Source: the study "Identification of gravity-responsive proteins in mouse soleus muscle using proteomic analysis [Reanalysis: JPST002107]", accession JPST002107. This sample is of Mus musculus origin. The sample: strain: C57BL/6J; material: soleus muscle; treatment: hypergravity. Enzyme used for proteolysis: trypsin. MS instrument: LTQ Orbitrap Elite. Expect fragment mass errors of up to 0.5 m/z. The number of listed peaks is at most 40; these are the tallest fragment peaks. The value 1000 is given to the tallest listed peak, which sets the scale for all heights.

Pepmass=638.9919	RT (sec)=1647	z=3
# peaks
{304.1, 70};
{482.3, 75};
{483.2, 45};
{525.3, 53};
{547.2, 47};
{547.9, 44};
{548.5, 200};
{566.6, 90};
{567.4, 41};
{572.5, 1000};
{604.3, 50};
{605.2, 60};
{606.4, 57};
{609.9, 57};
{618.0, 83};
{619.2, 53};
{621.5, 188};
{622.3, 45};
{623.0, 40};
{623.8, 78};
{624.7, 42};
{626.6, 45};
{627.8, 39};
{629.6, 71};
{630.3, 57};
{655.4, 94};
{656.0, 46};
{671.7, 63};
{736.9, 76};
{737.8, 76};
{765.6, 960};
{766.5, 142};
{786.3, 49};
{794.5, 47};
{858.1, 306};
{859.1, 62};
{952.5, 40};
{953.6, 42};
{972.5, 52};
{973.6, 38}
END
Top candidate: SIK[Carbamidomethyl]GYTLPPHC[Carbamidomethyl]SRGER
How sure: 75%
Close rivals: [Carbamidomethyl]-SIKGYTLPPHC[Carbamidomethyl]SRGER, 10%
Taxon: Mus musculus | Precursor neutral mass: 1913.954 Da
Fragment annotation under the best match: y2 (304.1), y9^2 (548.5), y14^3 (572.5), y5 (604.3), y11^2 (655.4), y12^2 (736.9), y13^2 (765.6), y14^2 (858.1)